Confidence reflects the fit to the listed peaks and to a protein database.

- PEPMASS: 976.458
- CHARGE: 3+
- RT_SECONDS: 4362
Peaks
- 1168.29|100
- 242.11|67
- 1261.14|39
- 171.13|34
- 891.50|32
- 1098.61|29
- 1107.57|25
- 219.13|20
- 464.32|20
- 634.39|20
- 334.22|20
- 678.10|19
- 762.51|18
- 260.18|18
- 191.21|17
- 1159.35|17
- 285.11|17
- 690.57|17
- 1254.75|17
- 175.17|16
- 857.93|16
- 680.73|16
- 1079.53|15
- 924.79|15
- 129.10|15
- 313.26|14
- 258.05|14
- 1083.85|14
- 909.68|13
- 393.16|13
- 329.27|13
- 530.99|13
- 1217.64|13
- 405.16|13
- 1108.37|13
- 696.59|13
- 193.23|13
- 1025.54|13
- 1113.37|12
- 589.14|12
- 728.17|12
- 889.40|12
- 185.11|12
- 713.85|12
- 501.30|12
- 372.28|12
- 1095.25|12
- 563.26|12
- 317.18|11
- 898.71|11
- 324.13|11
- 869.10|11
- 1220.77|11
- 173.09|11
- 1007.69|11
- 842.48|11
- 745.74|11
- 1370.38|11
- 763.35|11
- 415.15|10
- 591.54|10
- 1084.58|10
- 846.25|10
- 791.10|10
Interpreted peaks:
1168.29: y21++
242.11: b3-H2O+
1261.14: y23++
171.13: b2-H2O+
891.50: y8+
1107.57: y10+
464.32: y4+
634.39: y6+
762.51: y7+
260.18: b3+
175.17: y1+
1083.85: b20++ or y19++
563.26: y5+
317.18: y3+
898.71: y16++
1220.77: y11+
1370.38: y25++
763.35: y7+ isotope
Putative peptide: STAFADPASHFHSYSTLTDEQAVFAAR 99%
Modified residues: none
Theoretical neutral mass: 2926.3522 Da
Explained intensity: 43%
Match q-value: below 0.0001
Precursor neutral mass: 2926.352 Da
Order not shown by the fragments: S1-T2, A5-D6, P7-F11, H12-T16, T18-D19

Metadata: Taxonomy: Mycolicibacterium smegmatis. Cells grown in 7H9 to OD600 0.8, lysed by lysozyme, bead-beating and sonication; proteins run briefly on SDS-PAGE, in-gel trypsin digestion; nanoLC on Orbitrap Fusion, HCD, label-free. Recorded for this sample: material: whole cells; medium: Middlebrook 7H9; time: mid-exponential phase (OD600 0.8); genotype: nagA deletion mutant. Cleavage enzyme: trypsin. Spectra from Orbitrap Fusion. Fragments were measured at unit resolution, so match them within 0.5 m/z.